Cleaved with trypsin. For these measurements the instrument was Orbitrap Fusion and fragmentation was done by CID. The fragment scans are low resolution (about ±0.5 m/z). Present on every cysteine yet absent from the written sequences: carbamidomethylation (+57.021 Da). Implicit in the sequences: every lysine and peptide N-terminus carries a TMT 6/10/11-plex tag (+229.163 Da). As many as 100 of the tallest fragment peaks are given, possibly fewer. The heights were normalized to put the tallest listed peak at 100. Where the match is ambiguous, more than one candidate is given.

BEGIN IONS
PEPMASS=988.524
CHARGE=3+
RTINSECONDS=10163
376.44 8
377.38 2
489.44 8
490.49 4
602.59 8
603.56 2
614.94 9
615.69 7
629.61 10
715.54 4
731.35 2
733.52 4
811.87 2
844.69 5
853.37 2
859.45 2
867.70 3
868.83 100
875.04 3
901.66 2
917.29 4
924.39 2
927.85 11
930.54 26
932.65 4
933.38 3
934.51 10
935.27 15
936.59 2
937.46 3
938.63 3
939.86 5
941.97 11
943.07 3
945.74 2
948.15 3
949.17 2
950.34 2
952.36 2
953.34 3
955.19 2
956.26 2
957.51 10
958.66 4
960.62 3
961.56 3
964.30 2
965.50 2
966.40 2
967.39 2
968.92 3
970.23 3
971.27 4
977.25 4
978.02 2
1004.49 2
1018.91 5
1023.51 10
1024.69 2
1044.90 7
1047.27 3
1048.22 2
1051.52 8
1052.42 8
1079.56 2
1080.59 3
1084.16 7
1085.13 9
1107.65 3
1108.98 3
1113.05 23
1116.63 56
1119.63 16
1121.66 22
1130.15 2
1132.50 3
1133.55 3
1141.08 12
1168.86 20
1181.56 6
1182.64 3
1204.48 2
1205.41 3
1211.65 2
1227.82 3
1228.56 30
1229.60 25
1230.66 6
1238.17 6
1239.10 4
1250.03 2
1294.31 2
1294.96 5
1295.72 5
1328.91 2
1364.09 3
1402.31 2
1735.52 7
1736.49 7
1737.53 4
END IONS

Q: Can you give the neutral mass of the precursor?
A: Subtract 1.00728 from the m/z and multiply the result by 3: 2962.550 Da.

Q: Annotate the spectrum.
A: y1 +K = 376.44, y2 +L = 489.44, y3 +I = 602.59, y4 +I = 715.54, y5 +W = 901.66, y8^2+ +PET = 614.94, y14^2+ = 960.62, b5 = 731.35, b6 +I = 844.69, b7 +I = 957.51, b11^2+ = 733.52, b14^2+ +GNV = 868.83, b20^2+ = 1238.17, y1 iso1 = 377.38, y3 iso1 = 603.56, b7 iso1 = 958.66

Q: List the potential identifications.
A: EGDTVIISCTCGNVPETWIILK
Chance of being right: 99%

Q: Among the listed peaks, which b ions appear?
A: b5, b6, b7, b11, b14 and b20.

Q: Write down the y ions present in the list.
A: y1, y2, y3, y4, y5, y8 and y14.

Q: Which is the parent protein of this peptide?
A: Vascular cell adhesion protein 1 (Vcam1, P29533), residues 615 to 636.